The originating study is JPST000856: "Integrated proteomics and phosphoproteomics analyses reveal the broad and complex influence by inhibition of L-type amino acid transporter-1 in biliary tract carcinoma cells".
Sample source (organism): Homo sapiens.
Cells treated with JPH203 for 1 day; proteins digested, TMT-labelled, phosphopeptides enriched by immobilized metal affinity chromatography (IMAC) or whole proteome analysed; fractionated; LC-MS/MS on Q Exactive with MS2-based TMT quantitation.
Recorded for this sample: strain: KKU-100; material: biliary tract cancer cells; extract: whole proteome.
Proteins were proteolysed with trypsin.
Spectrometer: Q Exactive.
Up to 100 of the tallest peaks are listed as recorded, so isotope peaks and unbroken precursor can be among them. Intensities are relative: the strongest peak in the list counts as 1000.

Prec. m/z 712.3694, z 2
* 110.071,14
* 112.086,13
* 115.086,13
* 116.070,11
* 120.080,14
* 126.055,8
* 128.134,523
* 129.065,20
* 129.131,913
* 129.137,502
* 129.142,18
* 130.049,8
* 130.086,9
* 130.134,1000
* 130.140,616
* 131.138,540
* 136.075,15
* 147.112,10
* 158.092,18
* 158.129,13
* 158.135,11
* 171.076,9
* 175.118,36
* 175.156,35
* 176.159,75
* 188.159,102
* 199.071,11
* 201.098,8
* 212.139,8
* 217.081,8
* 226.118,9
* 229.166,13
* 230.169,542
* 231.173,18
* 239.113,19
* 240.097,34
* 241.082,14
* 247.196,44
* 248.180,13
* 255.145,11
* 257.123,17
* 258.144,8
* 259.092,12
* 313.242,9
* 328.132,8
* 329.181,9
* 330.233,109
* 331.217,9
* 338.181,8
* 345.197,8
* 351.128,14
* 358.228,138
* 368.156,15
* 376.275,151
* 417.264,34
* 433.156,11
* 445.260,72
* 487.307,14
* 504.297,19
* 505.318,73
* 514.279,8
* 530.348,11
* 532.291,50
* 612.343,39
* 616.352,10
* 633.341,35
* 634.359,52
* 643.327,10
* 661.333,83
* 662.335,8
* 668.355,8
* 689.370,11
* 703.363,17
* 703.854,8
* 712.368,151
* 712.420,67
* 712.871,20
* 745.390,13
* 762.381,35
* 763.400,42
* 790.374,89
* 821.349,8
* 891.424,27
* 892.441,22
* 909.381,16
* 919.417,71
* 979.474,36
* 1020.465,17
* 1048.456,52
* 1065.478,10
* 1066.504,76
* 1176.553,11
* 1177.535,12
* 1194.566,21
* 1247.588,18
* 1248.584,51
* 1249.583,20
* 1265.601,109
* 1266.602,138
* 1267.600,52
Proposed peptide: [+229.1629]-QSSEEEEK[+229.1629]
Posterior probability: 0.99
Modifications: a TMT 6/10/11-plex tag on the N-terminus and a TMT 6/10/11-plex tag on K8
Monoisotopic mass: 1422.7244 Da
Mass error: -0.1 ppm
Bonds covered: 7 of 7
Protein's organism: Homo sapiens
Stretches of unproven order: none
Ions assigned:
- y1+ +K[+229.1629], 376.275
- y2+ +E, 505.318
- y3+ +E, 634.359
- y4+ +E, 763.400
- y5+ +E, 892.441
- y6+ +S, 979.474
- y7+ +S, 1066.504
- b1+ +[+229.1629]-Q, 358.228
- b2+ +S, 445.260
- b3+ +S, 532.291
- b4+ +E, 661.333
- b5+ +E, 790.374
- b6+ +E, 919.417
- b7+ +E, 1048.456
- y2-H2O+, 487.307
- y3-H2O+, 616.352
- y4-H2O+, 745.390
- b3-H2O+, 514.279
- b4-H2O+, 643.327
- a1+, 330.233
- a2+, 417.264
- a3+, 504.297
- a4+, 633.341
- a5+, 762.381
- a6+, 891.424
- a7+, 1020.465
- precursor-H2O++, 703.363
- precursor-NH3++, 703.854
- precursor++, 712.368
- int. SSEE, 433.156
- intact tag, 230.169
- reporter, 128.134
- reporter, 129.131
- reporter, 129.137
- reporter, 129.142
- reporter, 130.134
- reporter, 130.140
- reporter, 131.138
- intact tag isotope, 231.173
- b4+ isotope, 662.335
- precursor++ isotope, 712.871